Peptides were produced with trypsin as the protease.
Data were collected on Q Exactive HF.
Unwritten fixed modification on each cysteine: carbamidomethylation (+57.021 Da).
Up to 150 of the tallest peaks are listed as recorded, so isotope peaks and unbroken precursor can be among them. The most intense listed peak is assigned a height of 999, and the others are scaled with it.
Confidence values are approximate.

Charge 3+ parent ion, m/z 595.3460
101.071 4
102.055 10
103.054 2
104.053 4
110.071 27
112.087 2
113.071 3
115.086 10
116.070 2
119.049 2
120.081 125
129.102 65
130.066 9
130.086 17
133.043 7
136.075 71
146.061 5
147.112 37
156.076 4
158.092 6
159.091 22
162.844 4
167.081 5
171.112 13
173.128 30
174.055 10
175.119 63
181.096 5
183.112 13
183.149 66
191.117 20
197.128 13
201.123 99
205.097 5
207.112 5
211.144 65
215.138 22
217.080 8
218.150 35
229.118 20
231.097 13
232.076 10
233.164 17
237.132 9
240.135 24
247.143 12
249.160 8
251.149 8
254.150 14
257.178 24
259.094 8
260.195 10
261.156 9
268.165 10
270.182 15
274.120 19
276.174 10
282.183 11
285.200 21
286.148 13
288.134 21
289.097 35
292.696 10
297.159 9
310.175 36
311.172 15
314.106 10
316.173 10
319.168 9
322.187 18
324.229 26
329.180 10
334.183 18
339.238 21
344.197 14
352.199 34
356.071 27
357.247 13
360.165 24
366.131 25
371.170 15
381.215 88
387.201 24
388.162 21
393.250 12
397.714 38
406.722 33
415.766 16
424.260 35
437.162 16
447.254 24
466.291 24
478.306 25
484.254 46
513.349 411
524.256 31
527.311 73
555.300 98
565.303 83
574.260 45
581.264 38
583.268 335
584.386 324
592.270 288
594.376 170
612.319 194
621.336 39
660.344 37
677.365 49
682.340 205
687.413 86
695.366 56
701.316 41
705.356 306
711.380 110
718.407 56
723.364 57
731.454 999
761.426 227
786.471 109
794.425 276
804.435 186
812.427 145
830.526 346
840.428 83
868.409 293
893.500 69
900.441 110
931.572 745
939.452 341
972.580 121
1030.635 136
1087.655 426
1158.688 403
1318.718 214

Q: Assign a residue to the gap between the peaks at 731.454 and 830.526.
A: gap=99.072; residue=valine (V); residue mass=99.068

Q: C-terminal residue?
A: It is arginine (R).

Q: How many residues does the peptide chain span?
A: Number of residues: 17.

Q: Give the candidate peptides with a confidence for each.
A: AAPLLCAGVTVFAPLKR [0.99]

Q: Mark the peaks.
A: [(175.119, "y1"), (513.349, "y4"), (257.178, "y4++"), (584.386, "y5"), (292.696, "y5++"), (731.454, "y6"), (830.526, "y7"), (415.766, "y7++"), (931.572, "y8"), (466.291, "y8++"), (1030.635, "y9"), (1087.655, "y10"), (1158.688, "y11"), (1318.718, "y12"), (240.135, "b3"), (158.092, "y1-NH3"), (285.200, "y2-H2O"), (115.086, "a2"), (173.128, "internal VT-CO"), (183.112, "internal VT-H2O"), (183.149, "internal PL-CO"), (201.123, "internal VT"), (211.144, "internal PL"), (232.076, "internal CA"), (247.143, "internal VF"), (274.120, "internal LC"), (282.183, "internal APL"), (289.097, "internal CAG"), (324.229, "internal PLL"), (329.180, "internal AGVT"), (339.238, "internal PLK"), (388.162, "internal CAGV"), (484.254, "internal PLLC"), (612.319, "internal PLLCAG"), (112.087, "imm. R-NH3"), (120.081, "imm. F"), (133.043, "imm. C(cam)")]

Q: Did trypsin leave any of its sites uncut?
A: n = 1; after K16.